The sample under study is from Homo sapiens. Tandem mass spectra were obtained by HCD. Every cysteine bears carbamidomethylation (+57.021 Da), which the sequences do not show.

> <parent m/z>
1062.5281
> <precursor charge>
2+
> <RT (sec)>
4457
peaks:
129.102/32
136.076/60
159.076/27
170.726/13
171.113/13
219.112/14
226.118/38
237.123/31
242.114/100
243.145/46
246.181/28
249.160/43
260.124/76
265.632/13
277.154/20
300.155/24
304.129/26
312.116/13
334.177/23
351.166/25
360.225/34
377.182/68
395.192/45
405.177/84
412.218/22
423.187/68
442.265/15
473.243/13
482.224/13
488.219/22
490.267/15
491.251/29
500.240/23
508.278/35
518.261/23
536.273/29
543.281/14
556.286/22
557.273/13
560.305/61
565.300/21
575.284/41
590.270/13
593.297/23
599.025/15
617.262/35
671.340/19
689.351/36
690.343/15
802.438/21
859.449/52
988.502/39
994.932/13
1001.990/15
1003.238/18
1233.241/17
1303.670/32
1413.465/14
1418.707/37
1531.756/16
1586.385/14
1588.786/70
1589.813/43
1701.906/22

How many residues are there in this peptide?
Residue count: 20.

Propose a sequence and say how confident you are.
TGTYIGIDAMLEGLEAENKV - 99%

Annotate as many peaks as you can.
  242.114 b3-H2O+
  405.177 b4-H2O+
  260.124 b3+
  1588.786 y15+
  423.187 b4+
  560.305 y5+
  136.076 immonium Y
  859.449 y8+
  243.145 int NK
  395.192 a4+
  249.160 int YI-CO
  575.284 b6-H2O+
  988.502 y9+
  1418.707 y13+
  689.351 y6+
  508.278 a5+
  360.225 y3+
  1303.670 y12+
  536.273 b5+
  246.181 y2+
  159.076 b2+
  300.155 int IDA
  334.177 int YIG
  518.261 b5-H2O+
  593.297 b6+
  1701.906 y16+
  565.300 a6+
  802.438 y7+
  277.154 int YI
  671.340 y6-H2O+
  1531.756 y14+
  543.281 y5-NH3+
  171.113 int IG

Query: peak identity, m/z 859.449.
mz=859.449; ion=y8+; description=the last 8 residues (GLEAENKV), charge 1+